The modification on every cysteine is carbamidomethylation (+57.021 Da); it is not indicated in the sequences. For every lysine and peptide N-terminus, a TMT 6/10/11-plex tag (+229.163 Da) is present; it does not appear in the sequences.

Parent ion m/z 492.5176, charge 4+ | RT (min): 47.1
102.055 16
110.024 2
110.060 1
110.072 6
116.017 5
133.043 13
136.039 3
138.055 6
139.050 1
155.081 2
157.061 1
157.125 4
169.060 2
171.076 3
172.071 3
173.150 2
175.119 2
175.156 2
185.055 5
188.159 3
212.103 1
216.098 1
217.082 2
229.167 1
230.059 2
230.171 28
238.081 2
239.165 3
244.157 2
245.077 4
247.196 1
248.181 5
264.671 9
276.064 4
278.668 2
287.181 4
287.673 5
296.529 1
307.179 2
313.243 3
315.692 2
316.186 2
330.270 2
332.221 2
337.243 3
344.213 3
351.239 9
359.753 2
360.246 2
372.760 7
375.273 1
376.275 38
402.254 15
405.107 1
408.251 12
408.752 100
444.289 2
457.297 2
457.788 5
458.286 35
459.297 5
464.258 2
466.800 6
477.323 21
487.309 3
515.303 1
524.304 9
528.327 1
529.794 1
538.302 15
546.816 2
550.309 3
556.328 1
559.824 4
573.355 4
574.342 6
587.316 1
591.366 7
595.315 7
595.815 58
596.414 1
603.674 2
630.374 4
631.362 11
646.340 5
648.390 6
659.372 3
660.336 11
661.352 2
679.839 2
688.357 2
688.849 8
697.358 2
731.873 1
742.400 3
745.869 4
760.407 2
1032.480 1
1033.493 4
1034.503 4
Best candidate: NKDVCDEGNTK
Confidence in the match: 0.99
Modified residues: only the fixed ones
Elemental formula: C73[13C]12H142N19[15N]3O28S
Cleavages seen: 10 of 10
Observed mass: 1966.041 Da
Specificity: one end was not made by the enzyme
Residues the ladder does not order: none
Identified fragments:
102.055 → immonium E
133.043 → immonium C(cam)
172.071 → internal-GN
216.098 → internal-NT
217.082 → internal-DE-28
230.171 → cleaved tag
239.165 → y2^2+
245.077 → internal-DE
276.064 → internal-CD
287.181 → y3-18^2+
287.673 → y3-17^2+
315.692 → y4-18^2+
316.186 → y4-17^2+
344.213 → b1
351.239 → b2^2+
376.275 → y1
405.107 → internal-CDE
408.752 → b3^2+
458.286 → b4^2+
477.323 → y2
529.794 → b5-17^2+
538.302 → b5^2+
573.355 → y3-18
574.342 → y3-17
591.366 → y3
595.815 → b6^2+
630.374 → y4-18
631.362 → y4-17
648.390 → y4
660.336 → b7^2+
679.839 → b8-18^2+
688.849 → b8^2+
745.869 → b9^2+
760.407 → y5-17

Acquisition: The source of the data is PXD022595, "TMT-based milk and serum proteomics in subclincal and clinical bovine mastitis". The sample was sourced from Bos taurus. Naturally occurring bovine mastitis was studied by quantifying milk and serum proteome changes in healthy cows, cows with subclinical mastitis and cows with clinical mastitis. Samples from individual cows were TMT sixplex labelled together with a pooled internal standard and analysed by shotgun LC-MS/MS; these runs are the serum sets. The sample: material: serum. The digestion used trypsin. Tandem mass spectra were obtained on Q Exactive.